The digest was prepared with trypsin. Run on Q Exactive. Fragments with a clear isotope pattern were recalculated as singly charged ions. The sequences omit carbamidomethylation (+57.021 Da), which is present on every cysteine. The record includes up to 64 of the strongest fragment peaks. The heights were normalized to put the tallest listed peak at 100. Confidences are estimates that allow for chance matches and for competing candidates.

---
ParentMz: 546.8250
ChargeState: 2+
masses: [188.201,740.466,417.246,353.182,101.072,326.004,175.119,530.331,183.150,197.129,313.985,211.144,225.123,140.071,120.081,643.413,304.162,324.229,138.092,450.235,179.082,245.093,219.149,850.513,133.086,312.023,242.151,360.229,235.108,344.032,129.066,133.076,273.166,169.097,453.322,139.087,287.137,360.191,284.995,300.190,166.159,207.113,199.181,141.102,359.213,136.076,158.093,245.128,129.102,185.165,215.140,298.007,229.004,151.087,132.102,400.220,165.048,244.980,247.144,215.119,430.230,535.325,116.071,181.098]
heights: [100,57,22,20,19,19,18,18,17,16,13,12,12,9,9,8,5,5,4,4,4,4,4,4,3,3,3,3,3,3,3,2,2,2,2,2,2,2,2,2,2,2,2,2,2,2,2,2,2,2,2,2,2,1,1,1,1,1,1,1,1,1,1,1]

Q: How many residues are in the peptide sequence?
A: The peptide is 9 residues long.

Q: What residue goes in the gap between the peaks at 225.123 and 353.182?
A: Gap of 128.059 observed, consistent with residue mass 128.059 for glutamine (Q).

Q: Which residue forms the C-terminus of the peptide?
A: Arginine (R)

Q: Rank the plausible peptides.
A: (-17.03)-QLQPLIIER, secure, 99%

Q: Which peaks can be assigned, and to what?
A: 101.07 = imm. Q, 158.09 = y1-NH3, 175.12 = y1, 197.13 = a2, 207.11 = b2-H2O, 225.12 = b2, 287.14 = y2-NH3, 304.16 = y2, 324.23 = internal PLI, 353.18 = b3, 400.22 = y3-NH3, 417.25 = y3, 450.24 = b4, 530.33 = y4, 643.41 = y5, 740.47 = y6, 850.51 = y7-H2O

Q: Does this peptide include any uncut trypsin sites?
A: Missed sites: 0.

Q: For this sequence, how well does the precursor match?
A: The calculated value is m/z 546.8242, and the resulting error is +1.4 ppm.

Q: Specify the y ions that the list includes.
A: y1, y2, y3, y4, y5 and y6.

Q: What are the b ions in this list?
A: b2, b3 and b4.